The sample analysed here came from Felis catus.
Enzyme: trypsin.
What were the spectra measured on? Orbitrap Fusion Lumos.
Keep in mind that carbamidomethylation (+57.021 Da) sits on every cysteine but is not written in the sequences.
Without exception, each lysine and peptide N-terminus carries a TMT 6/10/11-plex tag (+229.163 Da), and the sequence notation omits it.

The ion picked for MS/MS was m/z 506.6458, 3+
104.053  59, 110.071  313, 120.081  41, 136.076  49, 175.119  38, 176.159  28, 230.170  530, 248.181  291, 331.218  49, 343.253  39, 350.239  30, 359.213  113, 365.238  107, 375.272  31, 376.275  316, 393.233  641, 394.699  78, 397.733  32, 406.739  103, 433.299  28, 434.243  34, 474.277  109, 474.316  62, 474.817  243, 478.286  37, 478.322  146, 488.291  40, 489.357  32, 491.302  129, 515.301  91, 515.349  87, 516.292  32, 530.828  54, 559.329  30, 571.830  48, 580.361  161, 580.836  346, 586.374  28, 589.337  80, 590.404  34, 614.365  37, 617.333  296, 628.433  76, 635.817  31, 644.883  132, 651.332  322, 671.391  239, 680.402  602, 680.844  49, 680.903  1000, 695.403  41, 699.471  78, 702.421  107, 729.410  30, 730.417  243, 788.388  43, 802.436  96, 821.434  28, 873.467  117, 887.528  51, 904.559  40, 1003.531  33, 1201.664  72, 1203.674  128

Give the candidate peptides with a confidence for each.
EVGVGMALRK
Certainty: 0.99

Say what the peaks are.
y1 = 376.275; y6 = 904.559; y8++ = 530.828; y9++ = 580.361; b1 = 359.213; b3 = 515.301; b4 = 614.365; b5 = 671.391; b6 = 802.436; b7 = 873.467; b9++ = 571.830; y2-NH3 = 515.349; y3-NH3 = 628.433; y4-NH3 = 699.471; y4-NH3++ = 350.239; y6-NH3 = 887.528; a1 = 331.218; a4 = 586.374; imm M = 104.053; tag ion = 230.170

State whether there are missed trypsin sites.
1, C-terminal to R9.

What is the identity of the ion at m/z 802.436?
The peak at m/z 802.436 is the ion b6, which here means the first 6 residues (EVGVGM), charge 1+.

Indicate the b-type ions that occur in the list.
b1, b3, b4, b5, b6, b7 and b9.

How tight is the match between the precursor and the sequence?
The error is -0.6 ppm relative to the theoretical m/z of 506.6461.